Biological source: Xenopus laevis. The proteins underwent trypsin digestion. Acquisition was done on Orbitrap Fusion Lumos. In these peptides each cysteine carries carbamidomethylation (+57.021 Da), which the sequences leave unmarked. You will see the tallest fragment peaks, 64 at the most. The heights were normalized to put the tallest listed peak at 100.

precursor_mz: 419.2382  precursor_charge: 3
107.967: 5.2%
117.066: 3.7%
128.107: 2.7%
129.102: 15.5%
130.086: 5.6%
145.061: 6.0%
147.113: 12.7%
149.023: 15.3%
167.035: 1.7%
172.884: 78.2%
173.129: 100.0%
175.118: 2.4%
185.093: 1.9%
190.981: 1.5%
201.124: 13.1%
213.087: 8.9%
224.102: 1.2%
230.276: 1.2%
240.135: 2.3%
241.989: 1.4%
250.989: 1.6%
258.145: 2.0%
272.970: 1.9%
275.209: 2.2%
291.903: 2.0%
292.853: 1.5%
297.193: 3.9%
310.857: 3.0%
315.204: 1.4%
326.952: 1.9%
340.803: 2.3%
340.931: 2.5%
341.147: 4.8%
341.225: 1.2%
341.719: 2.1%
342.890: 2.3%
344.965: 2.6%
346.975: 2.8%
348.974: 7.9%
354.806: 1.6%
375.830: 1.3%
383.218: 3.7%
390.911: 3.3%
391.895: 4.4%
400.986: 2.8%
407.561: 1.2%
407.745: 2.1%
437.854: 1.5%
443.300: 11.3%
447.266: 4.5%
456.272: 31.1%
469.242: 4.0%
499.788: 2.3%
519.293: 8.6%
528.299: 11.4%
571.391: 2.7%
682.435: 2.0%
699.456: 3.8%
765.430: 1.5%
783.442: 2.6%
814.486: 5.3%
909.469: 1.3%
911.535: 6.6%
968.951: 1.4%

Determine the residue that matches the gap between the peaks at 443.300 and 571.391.
The two peaks differ by 128.091; this matches lysine (K), residue mass 128.095.

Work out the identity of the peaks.
internal GS-28 at 117.066, y1-18 at 129.102, y1-17 at 130.086, internal GS at 145.061, y1 at 147.113, a2 at 173.129, internal SP at 185.093, b2 at 201.124, internal PD at 213.087, b3-18 at 240.135, b3 at 258.145, y2 at 275.209, internal KPA at 297.193, internal PDQ at 341.147, y6-17^2 at 341.719, y7^2 at 407.745, y4 at 443.300, y8-18^2 at 447.266, y8^2 at 456.272, internal PDQK at 469.242, y9^2 at 499.788, y10-18^2 at 519.293, y10^2 at 528.299, y5 at 571.391, y6-17 at 682.435, y6 at 699.456, y7 at 814.486, y8 at 911.535

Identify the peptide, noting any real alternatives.
SLGSPDQKPAKK
Conf.: very high, 99%

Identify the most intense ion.
The peak at m/z 173.129 is the ion a2, which here means the first 2 residues (SL), charge 1+, minus CO.